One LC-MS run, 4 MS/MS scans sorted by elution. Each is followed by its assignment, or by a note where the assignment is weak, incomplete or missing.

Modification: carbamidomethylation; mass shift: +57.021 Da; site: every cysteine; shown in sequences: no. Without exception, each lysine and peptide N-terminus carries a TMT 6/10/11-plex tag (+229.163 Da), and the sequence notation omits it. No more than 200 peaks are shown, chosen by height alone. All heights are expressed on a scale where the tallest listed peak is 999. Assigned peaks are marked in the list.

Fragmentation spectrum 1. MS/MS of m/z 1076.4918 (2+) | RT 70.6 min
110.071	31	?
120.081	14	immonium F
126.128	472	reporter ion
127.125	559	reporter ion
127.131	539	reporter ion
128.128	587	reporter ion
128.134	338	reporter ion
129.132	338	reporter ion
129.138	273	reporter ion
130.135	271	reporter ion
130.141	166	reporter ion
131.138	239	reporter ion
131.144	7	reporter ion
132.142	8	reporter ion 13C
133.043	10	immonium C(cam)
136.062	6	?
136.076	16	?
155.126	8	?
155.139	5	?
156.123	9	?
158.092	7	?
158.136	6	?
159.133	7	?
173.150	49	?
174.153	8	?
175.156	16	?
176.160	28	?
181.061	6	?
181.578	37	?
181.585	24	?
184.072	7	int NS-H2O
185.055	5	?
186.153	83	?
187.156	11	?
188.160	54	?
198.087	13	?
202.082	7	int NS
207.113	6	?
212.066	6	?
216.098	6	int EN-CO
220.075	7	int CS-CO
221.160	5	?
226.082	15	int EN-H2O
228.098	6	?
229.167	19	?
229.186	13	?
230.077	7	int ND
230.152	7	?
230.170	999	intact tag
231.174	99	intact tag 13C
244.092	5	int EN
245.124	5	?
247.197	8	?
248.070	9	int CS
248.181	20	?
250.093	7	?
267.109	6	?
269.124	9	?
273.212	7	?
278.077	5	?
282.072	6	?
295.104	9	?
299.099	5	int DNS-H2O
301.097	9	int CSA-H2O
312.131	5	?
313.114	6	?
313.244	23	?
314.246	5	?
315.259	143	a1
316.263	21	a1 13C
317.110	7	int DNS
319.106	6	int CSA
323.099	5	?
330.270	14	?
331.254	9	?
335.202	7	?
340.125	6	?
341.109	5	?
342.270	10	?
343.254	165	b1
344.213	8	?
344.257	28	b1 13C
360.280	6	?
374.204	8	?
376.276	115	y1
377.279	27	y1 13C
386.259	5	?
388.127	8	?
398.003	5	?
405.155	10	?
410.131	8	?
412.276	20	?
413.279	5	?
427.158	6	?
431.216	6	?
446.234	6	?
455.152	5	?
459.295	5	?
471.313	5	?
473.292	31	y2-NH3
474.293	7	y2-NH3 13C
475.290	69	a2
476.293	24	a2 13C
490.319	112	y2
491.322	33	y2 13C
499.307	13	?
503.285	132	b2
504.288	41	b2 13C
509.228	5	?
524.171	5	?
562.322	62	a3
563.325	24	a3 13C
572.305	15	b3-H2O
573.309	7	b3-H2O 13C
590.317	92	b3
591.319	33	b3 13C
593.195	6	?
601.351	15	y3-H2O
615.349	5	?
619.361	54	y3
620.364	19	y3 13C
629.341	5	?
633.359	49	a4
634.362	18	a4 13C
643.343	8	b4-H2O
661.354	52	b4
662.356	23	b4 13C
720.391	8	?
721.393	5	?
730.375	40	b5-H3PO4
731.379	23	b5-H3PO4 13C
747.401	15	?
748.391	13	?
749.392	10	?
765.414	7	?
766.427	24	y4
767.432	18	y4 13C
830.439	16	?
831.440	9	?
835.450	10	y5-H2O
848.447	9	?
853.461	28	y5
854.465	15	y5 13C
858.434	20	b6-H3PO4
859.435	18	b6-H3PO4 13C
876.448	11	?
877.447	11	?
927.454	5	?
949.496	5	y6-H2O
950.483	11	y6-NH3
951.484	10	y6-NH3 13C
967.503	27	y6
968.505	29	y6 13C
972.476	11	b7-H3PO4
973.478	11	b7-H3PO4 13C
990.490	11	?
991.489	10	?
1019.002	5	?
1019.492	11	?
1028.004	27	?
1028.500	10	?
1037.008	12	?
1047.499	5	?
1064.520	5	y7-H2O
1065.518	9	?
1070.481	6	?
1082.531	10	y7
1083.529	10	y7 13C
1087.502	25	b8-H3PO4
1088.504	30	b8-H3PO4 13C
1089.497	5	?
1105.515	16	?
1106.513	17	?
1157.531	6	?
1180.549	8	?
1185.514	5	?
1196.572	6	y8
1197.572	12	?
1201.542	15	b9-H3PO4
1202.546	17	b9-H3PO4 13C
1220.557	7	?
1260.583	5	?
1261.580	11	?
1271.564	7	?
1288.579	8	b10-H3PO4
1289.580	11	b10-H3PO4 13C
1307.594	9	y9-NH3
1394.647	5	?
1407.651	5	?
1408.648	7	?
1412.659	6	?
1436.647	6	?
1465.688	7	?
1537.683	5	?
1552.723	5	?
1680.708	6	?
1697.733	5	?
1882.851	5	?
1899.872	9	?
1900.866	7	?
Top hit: LCSAS[Phospho]QNDNSFENK
ID confidence: near certain, 98%
Also possible: none

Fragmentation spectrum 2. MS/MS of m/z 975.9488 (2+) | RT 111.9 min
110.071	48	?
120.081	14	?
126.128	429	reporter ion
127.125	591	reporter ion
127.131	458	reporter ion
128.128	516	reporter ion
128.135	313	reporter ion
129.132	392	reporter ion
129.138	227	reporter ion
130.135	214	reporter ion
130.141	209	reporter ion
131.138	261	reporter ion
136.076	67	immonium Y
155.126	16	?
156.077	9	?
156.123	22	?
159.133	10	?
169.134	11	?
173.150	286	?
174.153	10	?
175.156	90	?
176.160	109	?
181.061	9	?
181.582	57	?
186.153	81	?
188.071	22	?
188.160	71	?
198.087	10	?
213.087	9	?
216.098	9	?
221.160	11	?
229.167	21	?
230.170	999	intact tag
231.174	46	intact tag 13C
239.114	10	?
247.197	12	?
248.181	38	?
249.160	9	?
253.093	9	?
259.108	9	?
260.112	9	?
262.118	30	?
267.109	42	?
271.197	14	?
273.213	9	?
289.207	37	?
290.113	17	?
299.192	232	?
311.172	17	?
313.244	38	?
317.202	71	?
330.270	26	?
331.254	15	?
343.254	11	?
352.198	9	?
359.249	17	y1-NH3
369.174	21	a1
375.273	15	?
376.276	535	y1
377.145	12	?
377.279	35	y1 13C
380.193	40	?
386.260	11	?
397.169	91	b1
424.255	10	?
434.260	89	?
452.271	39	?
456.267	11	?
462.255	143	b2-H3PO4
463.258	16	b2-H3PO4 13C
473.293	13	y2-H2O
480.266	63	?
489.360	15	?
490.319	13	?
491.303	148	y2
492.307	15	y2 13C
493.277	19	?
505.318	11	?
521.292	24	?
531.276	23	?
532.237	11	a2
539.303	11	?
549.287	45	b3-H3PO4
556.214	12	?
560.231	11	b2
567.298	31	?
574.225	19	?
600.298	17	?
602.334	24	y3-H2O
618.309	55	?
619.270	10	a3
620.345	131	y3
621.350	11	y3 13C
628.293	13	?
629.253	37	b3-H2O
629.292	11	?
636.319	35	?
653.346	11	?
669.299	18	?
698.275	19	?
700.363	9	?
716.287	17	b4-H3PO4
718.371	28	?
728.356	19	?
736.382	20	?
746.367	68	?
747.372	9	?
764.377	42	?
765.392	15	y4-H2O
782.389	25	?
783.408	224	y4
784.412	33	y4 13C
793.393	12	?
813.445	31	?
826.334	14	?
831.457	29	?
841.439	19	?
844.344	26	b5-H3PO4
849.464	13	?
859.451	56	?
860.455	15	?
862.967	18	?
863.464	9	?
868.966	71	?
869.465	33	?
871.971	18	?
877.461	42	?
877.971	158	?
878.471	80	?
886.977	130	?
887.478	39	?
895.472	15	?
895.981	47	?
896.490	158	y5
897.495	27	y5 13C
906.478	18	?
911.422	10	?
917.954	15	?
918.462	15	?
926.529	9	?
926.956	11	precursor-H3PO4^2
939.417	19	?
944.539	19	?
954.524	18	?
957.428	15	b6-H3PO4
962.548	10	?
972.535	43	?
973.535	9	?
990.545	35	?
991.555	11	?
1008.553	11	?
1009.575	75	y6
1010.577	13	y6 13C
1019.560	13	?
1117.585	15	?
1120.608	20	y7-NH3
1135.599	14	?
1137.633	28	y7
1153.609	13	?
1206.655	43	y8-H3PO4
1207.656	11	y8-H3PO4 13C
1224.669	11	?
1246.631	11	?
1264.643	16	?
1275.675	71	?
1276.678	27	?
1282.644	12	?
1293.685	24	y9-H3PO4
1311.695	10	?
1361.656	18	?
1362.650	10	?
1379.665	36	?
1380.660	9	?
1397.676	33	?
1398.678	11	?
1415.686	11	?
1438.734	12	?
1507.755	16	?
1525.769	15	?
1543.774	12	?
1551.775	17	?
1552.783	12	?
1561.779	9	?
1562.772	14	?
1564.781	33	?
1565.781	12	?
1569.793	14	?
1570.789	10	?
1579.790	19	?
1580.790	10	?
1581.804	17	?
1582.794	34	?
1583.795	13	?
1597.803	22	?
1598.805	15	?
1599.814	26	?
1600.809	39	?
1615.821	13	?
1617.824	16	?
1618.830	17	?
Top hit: S[Phospho]YSS[Phospho]QLLYEDK
ID confidence: very likely, 85%
Also possible: SYS[Phospho]S[Phospho]QLLYEDK (long shot, 15%)
Positional isomers that this scan does not fully resolve.

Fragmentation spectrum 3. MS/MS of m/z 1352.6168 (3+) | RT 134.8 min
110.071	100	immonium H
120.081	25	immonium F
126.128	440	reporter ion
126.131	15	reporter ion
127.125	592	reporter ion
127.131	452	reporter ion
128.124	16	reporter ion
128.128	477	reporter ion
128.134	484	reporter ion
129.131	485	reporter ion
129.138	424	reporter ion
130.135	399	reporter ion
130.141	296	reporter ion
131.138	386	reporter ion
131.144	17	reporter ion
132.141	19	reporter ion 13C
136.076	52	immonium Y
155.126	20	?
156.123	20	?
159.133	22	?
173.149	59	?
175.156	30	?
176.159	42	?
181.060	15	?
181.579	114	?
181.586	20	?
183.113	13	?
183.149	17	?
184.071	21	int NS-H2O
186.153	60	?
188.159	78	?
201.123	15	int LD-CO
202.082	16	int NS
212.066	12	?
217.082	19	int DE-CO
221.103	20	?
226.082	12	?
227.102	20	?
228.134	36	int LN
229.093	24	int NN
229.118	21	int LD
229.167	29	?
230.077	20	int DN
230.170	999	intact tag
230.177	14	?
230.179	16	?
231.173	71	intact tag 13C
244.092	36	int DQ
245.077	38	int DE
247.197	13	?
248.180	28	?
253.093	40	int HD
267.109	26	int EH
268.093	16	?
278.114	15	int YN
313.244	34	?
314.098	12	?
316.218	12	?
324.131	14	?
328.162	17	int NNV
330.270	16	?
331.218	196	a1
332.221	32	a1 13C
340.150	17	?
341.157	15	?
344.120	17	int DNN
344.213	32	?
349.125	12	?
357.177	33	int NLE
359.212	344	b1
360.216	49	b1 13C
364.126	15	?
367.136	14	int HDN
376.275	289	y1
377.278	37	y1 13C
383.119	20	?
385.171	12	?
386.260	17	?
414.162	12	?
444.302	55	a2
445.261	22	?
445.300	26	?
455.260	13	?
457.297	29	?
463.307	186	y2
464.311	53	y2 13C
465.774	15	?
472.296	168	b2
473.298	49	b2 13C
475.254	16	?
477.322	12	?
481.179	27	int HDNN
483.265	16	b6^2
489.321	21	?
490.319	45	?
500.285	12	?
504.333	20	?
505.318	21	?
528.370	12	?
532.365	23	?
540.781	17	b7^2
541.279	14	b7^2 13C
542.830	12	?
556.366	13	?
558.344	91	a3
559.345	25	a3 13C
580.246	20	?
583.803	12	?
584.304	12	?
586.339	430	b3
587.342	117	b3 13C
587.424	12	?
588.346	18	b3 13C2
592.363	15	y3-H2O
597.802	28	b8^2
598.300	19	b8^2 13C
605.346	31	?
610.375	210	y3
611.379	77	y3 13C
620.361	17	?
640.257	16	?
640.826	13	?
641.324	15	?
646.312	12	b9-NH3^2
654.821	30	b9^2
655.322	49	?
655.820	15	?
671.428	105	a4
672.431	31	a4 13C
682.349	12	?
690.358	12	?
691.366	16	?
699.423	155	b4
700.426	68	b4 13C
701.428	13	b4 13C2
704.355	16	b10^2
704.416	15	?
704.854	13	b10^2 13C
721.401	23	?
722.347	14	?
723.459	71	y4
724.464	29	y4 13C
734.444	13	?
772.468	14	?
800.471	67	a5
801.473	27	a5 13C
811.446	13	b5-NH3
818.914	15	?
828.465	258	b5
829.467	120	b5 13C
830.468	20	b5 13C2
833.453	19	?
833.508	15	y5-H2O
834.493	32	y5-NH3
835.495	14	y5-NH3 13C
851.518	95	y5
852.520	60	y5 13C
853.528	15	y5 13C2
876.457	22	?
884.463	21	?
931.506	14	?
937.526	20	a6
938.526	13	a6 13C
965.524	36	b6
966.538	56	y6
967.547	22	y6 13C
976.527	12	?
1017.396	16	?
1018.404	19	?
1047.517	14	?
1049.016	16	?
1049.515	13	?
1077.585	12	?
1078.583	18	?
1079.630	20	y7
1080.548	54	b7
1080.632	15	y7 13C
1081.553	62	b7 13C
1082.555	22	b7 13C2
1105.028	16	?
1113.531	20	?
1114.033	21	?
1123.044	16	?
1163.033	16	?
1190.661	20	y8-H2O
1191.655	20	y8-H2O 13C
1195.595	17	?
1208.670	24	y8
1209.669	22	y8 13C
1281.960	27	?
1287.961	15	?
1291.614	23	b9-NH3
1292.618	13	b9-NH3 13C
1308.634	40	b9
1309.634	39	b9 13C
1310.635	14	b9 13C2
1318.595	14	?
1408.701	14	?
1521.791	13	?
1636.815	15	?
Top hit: ELNLEHDNNVLDEYNSRNS[Phospho]S[Phospho]DEIDQIFSK
ID confidence: long shot, 20%
Also possible: ELNLEHDNNVLDEYNS[Phospho]RNS[Phospho]SDEIDQIFSK (long shot, 20%); ELNLEHDNNVLDEYNS[Phospho]RNSS[Phospho]DEIDQIFSK (long shot, 15%); ELNLEHDNNVLDEY[Phospho]NS[Phospho]RNSSDEIDQIFSK (long shot, 15%)
Positional isomers that this scan does not fully resolve.

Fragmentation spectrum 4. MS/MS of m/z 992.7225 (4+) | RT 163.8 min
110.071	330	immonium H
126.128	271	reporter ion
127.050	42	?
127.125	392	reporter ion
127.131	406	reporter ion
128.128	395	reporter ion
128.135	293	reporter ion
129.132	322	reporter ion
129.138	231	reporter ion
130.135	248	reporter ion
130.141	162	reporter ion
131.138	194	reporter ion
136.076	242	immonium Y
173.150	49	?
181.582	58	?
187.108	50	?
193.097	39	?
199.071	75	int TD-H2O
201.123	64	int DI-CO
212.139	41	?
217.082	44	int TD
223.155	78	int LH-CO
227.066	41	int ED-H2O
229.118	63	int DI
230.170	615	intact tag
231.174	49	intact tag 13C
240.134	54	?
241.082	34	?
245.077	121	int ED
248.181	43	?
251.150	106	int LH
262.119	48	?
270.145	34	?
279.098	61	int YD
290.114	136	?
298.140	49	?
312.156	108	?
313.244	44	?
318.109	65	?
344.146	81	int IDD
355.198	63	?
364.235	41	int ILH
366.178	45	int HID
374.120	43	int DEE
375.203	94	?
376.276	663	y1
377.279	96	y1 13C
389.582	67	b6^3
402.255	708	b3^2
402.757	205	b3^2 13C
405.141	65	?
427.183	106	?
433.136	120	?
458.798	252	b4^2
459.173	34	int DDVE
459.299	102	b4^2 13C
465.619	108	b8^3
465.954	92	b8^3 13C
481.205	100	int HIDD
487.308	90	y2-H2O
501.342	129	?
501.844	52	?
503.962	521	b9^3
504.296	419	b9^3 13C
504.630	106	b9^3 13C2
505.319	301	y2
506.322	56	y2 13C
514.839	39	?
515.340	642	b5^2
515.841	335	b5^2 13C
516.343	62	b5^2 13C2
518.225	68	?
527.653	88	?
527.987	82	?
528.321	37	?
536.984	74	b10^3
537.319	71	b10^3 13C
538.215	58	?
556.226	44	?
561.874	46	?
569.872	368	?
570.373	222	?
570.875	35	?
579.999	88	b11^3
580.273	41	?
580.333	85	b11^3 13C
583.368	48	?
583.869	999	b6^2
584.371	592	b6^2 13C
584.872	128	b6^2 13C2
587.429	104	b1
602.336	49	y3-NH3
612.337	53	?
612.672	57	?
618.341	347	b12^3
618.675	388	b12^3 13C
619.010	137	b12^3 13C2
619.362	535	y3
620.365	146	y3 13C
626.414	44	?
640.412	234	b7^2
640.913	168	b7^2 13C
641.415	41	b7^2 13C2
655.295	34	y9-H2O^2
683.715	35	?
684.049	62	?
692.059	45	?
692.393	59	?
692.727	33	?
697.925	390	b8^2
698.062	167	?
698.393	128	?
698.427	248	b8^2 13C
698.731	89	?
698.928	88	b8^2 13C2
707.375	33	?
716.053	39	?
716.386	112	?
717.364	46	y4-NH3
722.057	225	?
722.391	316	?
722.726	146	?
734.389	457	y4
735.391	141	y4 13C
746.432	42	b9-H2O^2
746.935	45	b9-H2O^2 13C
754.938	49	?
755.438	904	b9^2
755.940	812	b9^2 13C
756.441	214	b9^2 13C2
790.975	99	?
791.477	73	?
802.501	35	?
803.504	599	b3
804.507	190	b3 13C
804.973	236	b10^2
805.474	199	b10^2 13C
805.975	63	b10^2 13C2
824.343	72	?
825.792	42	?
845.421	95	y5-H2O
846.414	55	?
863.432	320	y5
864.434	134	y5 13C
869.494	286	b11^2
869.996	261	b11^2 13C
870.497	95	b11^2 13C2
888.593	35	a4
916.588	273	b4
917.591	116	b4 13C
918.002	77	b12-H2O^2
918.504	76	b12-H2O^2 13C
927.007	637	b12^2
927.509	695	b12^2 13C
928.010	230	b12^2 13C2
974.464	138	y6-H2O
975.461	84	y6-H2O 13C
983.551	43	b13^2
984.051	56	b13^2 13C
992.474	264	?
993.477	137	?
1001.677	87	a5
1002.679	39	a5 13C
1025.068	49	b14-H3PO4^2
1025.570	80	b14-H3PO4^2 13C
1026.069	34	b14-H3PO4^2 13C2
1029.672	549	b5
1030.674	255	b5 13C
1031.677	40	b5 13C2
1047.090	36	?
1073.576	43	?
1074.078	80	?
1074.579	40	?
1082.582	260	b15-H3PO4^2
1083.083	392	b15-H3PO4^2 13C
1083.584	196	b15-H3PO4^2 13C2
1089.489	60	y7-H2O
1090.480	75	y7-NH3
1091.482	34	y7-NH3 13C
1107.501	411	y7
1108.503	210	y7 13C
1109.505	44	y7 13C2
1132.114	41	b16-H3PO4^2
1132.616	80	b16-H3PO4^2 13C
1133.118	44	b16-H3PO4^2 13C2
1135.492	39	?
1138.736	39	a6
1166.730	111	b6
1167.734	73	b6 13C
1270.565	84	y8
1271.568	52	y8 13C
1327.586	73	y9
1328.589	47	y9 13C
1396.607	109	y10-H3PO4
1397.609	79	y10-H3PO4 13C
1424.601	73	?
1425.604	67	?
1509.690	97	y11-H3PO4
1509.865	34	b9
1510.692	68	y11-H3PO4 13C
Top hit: KTDILHIDDVEDIT[Phospho]DVIS[Phospho]GYDEEDNEK
ID confidence: near certain, 99%
Also possible: none

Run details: The sample analysed here came from Plasmodium falciparum 3D7. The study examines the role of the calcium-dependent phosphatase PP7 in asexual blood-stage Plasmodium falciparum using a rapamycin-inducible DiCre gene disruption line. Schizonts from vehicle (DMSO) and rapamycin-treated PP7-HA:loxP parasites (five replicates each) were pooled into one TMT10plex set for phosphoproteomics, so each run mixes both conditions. Sample details: strain: 3D7 DiCre PP7-HA:loxP; material: schizonts (saponin-lysed parasite pellet); medium: RPMI 1640 with Albumax II in human erythrocytes; extract: SMOAC phosphopeptide enrichment, basic reversed-phase fractionation; tmt channels: vehicle (DMSO) vs rapamycin-induced PP7 disruption, 5 each; fraction: fraction 4. The digestion used trypsin. How were the spectra acquired? On Orbitrap Eclipse, using HCD.